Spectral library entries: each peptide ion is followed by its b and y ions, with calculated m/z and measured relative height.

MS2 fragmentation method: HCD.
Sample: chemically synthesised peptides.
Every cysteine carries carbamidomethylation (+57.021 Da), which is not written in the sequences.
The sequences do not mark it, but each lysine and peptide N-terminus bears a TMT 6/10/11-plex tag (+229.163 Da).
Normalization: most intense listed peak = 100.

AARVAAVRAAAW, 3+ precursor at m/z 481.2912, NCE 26
205.097[60] y1
264.676[100] b3^2+
276.134[28] y2
301.207[4] b1
314.211[11] b4^2+
349.729[2] b5^2+
372.244[3] b2
372.711[1] y7^2+
385.248[8] b6^2+
408.230[2] y8^2+
434.782[5] b7^2+

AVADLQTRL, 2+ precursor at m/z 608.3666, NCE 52
132.102[1] y1
288.203[7] y2
301.207[52] b1
389.251[4] y3
400.276[34] b2
471.313[19] b3
517.309[34] y4
586.340[100] b4
630.393[12] y5
699.424[5] b5
827.482[1] b6

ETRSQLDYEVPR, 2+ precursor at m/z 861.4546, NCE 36
175.119[26] y1
272.172[34] y2
359.213[17] b1
371.240[41] y3
460.260[3] b2
500.283[4] y4
530.285[23] b7^2+
611.817[4] b8^2+
616.362[8] b3
663.346[100] y5
676.338[51] b9^2+
682.352[44] y11^2+
703.394[4] b4
725.872[14] b10^2+
774.399[5] b11^2+
778.373[6] y6
831.452[17] b5
891.457[3] y7
1019.516[4] y8
1059.563[66] b7
1106.548[12] y9
1222.627[4] b8
1351.669[28] b9
1450.738[10] b10

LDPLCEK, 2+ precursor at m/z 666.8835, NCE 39
343.254[19] b1
376.276[20] y1
458.281[100] b2
505.318[8] y2
555.334[3] b3
665.349[14] y3
668.418[4] b4
778.433[3] y4
828.449[2] b5
875.486[43] y5
957.491[2] b6
990.513[6] y6

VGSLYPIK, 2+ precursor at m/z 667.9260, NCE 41
329.239[24] b1
376.276[58] y1
386.260[19] b2
473.292[63] b3
489.360[10] y2
586.413[100] y3
749.440[49] b5
846.492[3] b6
862.560[2] y5
949.592[2] y6
959.576[3] b7
1006.613[7] y7

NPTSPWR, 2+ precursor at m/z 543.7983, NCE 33
175.119[74] y1
344.213[100] b1
361.198[2] y2
372.195[2] y6^2+
458.251[10] y3
542.314[17] b3
545.283[6] y4
629.346[64] b4
646.331[4] y5
743.383[73] y6
912.478[21] b6

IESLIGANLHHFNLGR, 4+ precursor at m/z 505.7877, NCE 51
175.119[20] y1
232.140[8] y2
343.254[47] b1
345.224[7] y3
372.201[8] y6^2+
440.730[3] y7^2+
459.267[15] y4
472.297[100] b2
559.329[91] b3
606.336[37] y5
672.413[16] b4
743.395[37] y6
880.454[12] y7
993.538[1] y8

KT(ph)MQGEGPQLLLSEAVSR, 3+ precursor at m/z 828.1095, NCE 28
175.119[19] y1
384.725[69] b2^2+
432.257[23] y4
450.245[27] b3^2+
514.274[74] b4^2+
542.785[15] b5^2+
558.325[28] y10^2+
561.299[10] y5
607.306[100] b6^2+
635.362[10] y12^2+
635.817[30] b7^2+
648.331[30] y6
699.883[9] y13^2+
748.373[38] b9^2+
761.415[49] y7
804.915[47] b10^2+
861.457[35] b11^2+
874.499[39] y8
917.999[11] b12^2+
987.583[22] y9
1115.642[14] y10
1154.605[11] b17^2+
1212.695[12] y11
1269.716[38] y12
1455.780[18] y14
1583.839[12] y15
1714.879[24] y16

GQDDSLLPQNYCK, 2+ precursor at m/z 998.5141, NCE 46
287.192[20] b1
376.276[17] y1
415.250[13] b2
530.277[34] b3
536.306[18] y2
645.304[100] b4
699.370[8] y3
732.336[56] b5
813.413[5] y4
845.420[24] b6
941.471[3] y5
958.504[5] b7
1038.524[5] y6

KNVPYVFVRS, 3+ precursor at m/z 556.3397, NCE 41
106.050[2] y1
262.151[6] y2
294.218[28] b1^2+
351.239[100] b2^2+
361.219[3] y3
400.773[70] b3^2+
434.240[1] y7^2+
449.300[7] b4^2+
508.288[12] y4
530.831[77] b5^2+
580.366[36] b6^2+
587.428[8] b1
607.356[15] y5
653.900[8] b7^2+
701.471[14] b2
703.434[3] b8^2+
770.420[13] y6
800.539[6] b3
867.472[51] y7
966.541[4] y8
1060.656[3] b5
1080.584[6] y9

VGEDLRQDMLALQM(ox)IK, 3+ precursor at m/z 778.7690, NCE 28
376.276[20] y1
571.804[60] b8^2+
630.330[100] b4
852.989[80] y12^2+

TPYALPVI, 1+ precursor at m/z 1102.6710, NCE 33
231.170[2] y2
328.223[12] y3
331.218[46] b1
428.271[1] b2
441.307[3] y4
591.334[23] b3
662.371[100] b4
772.460[4] y7
775.455[84] b5
872.508[3] b6
971.576[4] b7

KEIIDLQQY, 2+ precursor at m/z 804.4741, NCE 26
182.081[3] y1
310.140[13] y2
438.198[4] y3
471.823[8] b4^2+
529.337[65] b5^2+
551.282[2] y4
585.879[21] b6^2+
587.428[3] b1
649.908[75] b7^2+
713.937[100] b8^2+
716.471[4] b2
829.555[5] b3
942.639[7] b4
1057.666[14] b5
1170.750[11] b6
1298.808[18] b7

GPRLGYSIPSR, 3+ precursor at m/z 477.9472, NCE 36
175.119[100] y1
180.106[13] y3^2+
270.676[48] b3^2+
287.192[25] b1
327.218[3] b4^2+
355.729[6] b5^2+
359.204[97] y3
437.261[11] b6^2+
472.288[67] y4
480.777[90] b7^2+
537.319[70] b8^2+
559.320[71] y5
573.325[8] y10^2+
585.845[13] b9^2+
629.361[46] b10^2+
722.383[22] y6
779.405[49] y7
873.514[3] b6
892.489[30] y8
960.546[19] b7
1073.630[10] b8